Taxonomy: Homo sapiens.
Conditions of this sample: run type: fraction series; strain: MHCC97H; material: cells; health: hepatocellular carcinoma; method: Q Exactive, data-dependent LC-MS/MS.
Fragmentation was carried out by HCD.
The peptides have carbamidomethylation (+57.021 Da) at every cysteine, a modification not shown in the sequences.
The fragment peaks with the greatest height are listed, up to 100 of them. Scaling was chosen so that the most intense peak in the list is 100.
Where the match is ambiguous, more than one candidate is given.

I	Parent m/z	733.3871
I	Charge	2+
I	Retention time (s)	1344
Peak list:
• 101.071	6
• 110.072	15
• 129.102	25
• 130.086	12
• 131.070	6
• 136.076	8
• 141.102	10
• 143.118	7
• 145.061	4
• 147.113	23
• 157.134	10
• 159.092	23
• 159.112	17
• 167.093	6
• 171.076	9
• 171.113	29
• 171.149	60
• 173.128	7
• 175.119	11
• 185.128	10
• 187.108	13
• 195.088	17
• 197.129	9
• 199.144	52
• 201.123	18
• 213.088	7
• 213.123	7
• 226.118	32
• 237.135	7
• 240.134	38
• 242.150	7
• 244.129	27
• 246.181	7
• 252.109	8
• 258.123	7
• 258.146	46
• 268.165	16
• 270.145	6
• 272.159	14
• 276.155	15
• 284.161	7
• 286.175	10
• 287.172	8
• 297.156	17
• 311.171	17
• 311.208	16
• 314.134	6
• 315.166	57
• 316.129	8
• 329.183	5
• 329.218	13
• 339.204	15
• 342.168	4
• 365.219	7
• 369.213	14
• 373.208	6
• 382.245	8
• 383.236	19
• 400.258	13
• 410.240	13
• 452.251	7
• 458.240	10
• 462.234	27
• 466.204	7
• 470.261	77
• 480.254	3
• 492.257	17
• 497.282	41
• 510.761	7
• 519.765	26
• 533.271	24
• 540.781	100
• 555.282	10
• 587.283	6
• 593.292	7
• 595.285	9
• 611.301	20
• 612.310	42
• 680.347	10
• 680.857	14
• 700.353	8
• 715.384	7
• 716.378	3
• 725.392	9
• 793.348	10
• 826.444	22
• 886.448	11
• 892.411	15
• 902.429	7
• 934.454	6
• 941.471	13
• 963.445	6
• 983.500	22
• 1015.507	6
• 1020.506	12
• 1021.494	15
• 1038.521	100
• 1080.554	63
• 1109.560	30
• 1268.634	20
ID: IGSVAPDTIN[Deamidated]NHVK (highly likely, 95%)
Elemental formula: C63H104N18O22
Calculated mass: 1464.7573 Da
Precursor mass error: +1.6 ppm
Backbone bonds with an ion: 12 of 13
Protein match: Nuclear receptor-binding protein (NRBP1, Q9UHY1)
Species: Homo sapiens
Stretches of unproven order: I1-G2
Ion assignments: 147.113 (y1), 246.181 (y2), 383.236 (y3), 497.282 (y4), 612.310 (y5), 725.392 (y6), 826.444 (y7), 941.471 (y8), 1038.521 (y9), 519.765 (y9^2), 1109.560 (y10), 555.282 (y10^2), 171.113 (b2), 258.146 (b3), 129.102 (y1-H2O), 130.086 (y1-NH3), 480.254 (y4-NH3), 595.285 (y5-NH3), 462.234 (y8-H2O^2), 1020.506 (y9-H2O), 1021.494 (y9-NH3), 510.761 (y9-H2O^2), 240.134 (b3-H2O), 339.204 (b4-H2O), 410.240 (b5-H2O), 143.118 (a2), 226.118 (internal GSV-H2O), 244.129 (internal GSV), 268.165 (internal VAP), 314.134 (internal PDT), 315.166 (internal GSVA), 466.204 (internal N[Deamidated]NHV), 110.072 (H immonium)